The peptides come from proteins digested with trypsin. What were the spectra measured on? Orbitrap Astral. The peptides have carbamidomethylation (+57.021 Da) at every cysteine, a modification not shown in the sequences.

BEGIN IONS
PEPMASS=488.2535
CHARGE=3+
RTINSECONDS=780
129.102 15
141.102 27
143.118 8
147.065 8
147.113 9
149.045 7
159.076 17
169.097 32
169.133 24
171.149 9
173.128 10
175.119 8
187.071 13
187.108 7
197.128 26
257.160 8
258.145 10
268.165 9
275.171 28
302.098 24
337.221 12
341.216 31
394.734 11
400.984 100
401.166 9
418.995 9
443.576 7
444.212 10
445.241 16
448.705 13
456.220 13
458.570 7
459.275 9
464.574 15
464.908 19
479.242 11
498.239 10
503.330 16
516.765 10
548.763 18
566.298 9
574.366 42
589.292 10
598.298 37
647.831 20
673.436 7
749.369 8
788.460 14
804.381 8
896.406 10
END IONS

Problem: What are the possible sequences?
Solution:
- APVVTVM[+15.9949]GHVDHGK (firm)

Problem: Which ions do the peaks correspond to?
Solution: 129.102 = y1-H2O | 141.102 = a2 | 147.113 = y1 | 169.097 = b2 | 187.108 = y2-NH3 | 268.165 = b3 | 448.705 = y8++ | 456.220 = y4 | 464.574 = y13+++ | 464.908 = y13+++ M+1 | 498.239 = y9++ | 516.765 = y10-CH4SO++ | 548.763 = y10++ | 566.298 = y11-CH4SO++ | 589.292 = y11-H2O++ | 598.298 = y11++ | 647.831 = y12++ | 749.369 = y7 | 896.406 = y8